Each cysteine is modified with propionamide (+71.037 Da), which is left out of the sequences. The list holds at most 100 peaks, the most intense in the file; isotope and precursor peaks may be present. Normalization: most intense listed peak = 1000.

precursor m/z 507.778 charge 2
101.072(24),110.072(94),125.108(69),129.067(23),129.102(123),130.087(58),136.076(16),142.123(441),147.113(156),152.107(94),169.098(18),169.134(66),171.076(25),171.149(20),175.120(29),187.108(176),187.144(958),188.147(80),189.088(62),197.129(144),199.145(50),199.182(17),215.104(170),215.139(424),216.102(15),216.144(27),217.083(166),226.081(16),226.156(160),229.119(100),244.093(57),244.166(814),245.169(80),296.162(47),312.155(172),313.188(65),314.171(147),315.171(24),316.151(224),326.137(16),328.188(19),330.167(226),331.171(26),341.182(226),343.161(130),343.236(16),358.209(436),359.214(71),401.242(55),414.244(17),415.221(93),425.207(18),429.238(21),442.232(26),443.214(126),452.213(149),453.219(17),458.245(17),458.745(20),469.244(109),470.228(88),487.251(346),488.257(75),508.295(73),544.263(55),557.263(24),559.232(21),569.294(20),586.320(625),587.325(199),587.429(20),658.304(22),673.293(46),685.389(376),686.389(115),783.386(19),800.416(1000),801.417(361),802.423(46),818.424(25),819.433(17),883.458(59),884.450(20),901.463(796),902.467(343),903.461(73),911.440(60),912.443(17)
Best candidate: ITDVVENPK (confident)
Elemental formula: C44H75N11O16 | Calculated monoisotopic mass: 1013.5393 Da | Intensity explained: 85% | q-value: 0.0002 | Measured neutral mass: 1013.541 Da | Order taken from the database: none
Peak annotations: y1 147.113, y2 244.166, y3 358.209, y4 487.251, y5 586.320, y6 685.389, y7 800.416, y8 901.463, b2 215.139, b3 330.167, b4 429.238, y1-18 129.102, y1-17 130.087, y2-18 226.156, y3-17 341.182, y4-18 469.244, y4-17 470.228, y5-17 569.294, y7-17 783.386, y8-18 883.458, y8-18^2+ 442.232, b2-18 197.129, b3-18 312.155, a2 187.144, a4 401.242, internal-VV-28 171.149, internal-DV-28 187.108, internal-TD-28 189.088, internal-VV 199.145, internal-DV 215.104, internal-TD 217.083, internal-EN-18 226.081, internal-VE 229.119, internal-EN 244.093, internal-DVV 314.171, internal-TDV 316.151, internal-VVE 328.188, internal-VEN 343.161, internal-TDVV 415.221, internal-DVVE 443.214, a2 M+1 188.147, b2 M+1 216.144, y2 M+1 245.169, internal-DVV M+1 315.171, b3 M+1 331.171, y3 M+1 359.214, y4 M+1 488.257, y5 M+1 587.325, y6 M+1 686.389, y7 M+1 801.417, y7 M+2 802.423, y8 M+1 902.467

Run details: The enzyme used for digestion was trypsin. Recorded on Q Exactive.